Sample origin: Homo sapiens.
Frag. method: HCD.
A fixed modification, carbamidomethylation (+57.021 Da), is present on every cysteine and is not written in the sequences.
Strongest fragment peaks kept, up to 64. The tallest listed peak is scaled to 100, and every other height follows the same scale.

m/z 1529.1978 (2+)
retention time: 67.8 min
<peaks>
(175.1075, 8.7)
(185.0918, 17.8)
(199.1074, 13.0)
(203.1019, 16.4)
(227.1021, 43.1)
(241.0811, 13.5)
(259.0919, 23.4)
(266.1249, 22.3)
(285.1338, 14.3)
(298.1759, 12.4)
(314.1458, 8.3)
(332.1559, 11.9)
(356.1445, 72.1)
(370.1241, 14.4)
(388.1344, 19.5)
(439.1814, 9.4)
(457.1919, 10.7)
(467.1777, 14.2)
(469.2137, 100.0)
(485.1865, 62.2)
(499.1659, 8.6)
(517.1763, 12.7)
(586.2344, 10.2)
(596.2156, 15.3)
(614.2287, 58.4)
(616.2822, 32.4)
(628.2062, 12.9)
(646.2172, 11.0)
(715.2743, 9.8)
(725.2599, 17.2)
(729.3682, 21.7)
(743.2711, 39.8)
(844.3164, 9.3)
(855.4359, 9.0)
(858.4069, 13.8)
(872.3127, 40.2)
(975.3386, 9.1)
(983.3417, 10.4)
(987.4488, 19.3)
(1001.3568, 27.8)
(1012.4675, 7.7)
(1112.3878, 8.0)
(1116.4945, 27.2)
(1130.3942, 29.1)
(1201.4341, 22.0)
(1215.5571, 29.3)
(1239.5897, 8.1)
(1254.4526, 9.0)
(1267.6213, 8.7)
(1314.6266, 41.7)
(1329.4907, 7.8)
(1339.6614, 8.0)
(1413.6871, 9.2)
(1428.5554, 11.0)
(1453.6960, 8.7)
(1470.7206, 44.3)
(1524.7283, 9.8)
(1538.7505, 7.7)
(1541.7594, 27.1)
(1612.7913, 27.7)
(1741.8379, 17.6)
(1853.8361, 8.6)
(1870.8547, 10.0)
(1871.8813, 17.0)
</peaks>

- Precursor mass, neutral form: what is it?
  Using (m/z − 1.00728) × 2, the mass is 3056.381 Da.

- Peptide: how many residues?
  The peptide is 27 residues long.

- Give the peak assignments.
  175.1075 is a2+ | 185.0918 is b2-H2O+ | 203.1019 is b2+ | 298.1759 is b3-H2O+ | 314.1458 is y3-H2O+ | 332.1559 is y3+ | 356.1445 is int(PEE) | 370.1241 is int(EEE-H2O) | 388.1344 is int(EEE) | 469.2137 is y4+ | 485.1865 is int(PEEE) | 517.1763 is int(EEEE) | 614.2287 is int(PEEEE) | 616.2822 is y5+ | 729.3682 is y6+ | 743.2711 is int(PEEEEE) | 858.4069 is y7+ | 987.4488 is y8+ | 1116.4945 is y9+ | 1215.5571 is y10+ | 1314.6266 is y11+ | 1413.6871 is y12+ | 1453.6960 is y13-NH3+ | 1470.7206 is y13+ | 1524.7283 is y14-NH3+ | 1541.7594 is y14+ | 1612.7913 is y15+ | 1741.8379 is y16+ | 1853.8361 is y17-NH3+ | 1870.8547 is y17+

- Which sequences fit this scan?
  TTIPEEEEEEEEAAGVVVEEELFHQQG
Est. probability: 90%
Could also be: none found

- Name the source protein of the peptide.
  Lamin-B1 (LMNB1, P20700), residues 548 to 574.

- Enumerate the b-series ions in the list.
  b2.

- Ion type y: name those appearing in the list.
  y3, y4, y5, y6, y7, y8, y9, y10, y11, y12, y13, y14, y15, y16 and y17.